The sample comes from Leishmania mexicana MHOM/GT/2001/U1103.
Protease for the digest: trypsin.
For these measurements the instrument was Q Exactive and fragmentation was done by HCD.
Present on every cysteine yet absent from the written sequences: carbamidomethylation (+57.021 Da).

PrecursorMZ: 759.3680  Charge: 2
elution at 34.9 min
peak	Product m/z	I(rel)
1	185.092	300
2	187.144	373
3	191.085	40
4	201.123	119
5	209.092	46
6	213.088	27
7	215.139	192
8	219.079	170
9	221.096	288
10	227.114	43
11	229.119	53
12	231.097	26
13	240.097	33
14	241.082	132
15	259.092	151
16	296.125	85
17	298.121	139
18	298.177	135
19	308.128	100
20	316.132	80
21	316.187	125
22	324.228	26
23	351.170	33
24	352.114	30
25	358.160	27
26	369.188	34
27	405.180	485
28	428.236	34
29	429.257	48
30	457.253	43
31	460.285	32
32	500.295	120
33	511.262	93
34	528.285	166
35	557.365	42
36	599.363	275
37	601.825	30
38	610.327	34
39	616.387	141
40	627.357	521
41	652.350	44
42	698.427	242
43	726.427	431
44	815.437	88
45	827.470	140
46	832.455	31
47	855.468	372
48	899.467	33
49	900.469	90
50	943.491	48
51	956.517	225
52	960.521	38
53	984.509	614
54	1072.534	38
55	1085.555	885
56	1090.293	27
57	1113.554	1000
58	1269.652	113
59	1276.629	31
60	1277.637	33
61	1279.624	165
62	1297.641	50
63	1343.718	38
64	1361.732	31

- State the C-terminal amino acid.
  A (alanine).

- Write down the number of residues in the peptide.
  A total of 15 residues.

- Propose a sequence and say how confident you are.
    SRAAAAVVEEEPSMA | very high, 99%

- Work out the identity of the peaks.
  221.096 (y2), 308.128 (y3), 405.180 (y4), 457.253 (b5), 528.285 (b6), 627.357 (b7), 726.427 (b8), 855.468 (b9), 428.236 (b9++), 984.509 (b10), 1113.554 (b11), 1297.641 (b13), 227.114 (b2-NH3), 369.188 (b4-NH3), 511.262 (b6-NH3), 610.327 (b7-NH3), 1279.624 (b13-H2O), 429.257 (a5), 500.295 (a6), 599.363 (a7), 698.427 (a8), 827.470 (a9), 956.517 (a10), 1085.555 (a11), 1269.652 (a13), 185.092 (internal PS), 191.085 (internal SM-CO), 201.123 (internal VE-CO), 219.079 (internal SM), 229.119 (internal VE), 231.097 (internal EE-CO), 241.082 (internal EE-H2O), 259.092 (internal EE), 298.121 (internal PSM-H2O), 316.132 (internal PSM), 358.160 (internal VEE)

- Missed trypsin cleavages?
  Total missed: 1 (after R2).

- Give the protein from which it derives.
  Radial spoke protein 3 (LMXM_27_0520, E9AYV3), residues 344 to 358.

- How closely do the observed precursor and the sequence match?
  Calculation gives m/z 759.3669, hence an error of +1.5 ppm.

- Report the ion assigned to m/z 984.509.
  At m/z 984.509 the ion is b10, which denotes the first 10 residues (SRAAAAVVEE), charge 1+.